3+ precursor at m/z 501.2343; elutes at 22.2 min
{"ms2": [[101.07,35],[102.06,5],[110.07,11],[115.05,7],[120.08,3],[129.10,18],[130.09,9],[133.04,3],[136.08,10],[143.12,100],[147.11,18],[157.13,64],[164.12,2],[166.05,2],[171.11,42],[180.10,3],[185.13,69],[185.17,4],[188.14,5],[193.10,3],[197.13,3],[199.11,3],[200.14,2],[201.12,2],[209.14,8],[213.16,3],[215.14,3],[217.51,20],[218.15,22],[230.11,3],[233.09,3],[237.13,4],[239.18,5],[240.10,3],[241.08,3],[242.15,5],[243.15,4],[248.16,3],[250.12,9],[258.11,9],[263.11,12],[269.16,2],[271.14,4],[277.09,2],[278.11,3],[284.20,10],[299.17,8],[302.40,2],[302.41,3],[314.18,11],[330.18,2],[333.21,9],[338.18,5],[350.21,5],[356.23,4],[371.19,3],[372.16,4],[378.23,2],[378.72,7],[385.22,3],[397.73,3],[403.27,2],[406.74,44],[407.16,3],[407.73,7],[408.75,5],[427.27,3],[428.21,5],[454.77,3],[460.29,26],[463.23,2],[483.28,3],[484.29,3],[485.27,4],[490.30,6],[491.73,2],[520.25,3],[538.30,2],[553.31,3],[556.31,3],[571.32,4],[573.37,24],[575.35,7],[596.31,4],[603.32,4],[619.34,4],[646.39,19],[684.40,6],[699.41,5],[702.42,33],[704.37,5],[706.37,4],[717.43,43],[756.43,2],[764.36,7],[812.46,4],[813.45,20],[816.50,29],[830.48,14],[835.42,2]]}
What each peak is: 102.06: immonium E | 129.10: y1-H2O+ | 130.09: y1-NH3+ | 136.08: immonium Y | 147.11: y1+ | 248.16: y2+ | 250.12: a2+ | 278.11: b2+ | 407.16: b3+ | 490.30: y3+ | 491.73: y7++ | 520.25: b4+ | 619.34: y4+ | 706.37: y5+ | 835.42: y6+
Match: NYELM(ox)ESEK(gg)TK
P(correct): 90%
Formula: C62H100N16O25S
Calculated monoisotopic mass: 1500.6766 Da
Mass error: +3.0 ppm
Cleavages seen: 9 of 10
From protein: Erlin-2 (ERLIN2, O94905)
Protein positions: 182-192
Organism: Homo sapiens
Measured neutral mass: 1500.681 Da

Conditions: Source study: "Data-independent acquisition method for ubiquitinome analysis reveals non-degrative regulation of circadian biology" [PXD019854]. Biological source: Homo sapiens. Recorded for this sample: strain: U2OS; material: cells; treatment: MG132 (proteasome inhibitor); dose: 10 µM; time: 4 h; medium: DMEM with 10% fetal bovine serum; extract: diGly (K-ε-GG) antibody enrichment; fraction: pool P2. Proteins were proteolysed with trypsin. Acquisition: HCD on Q Exactive.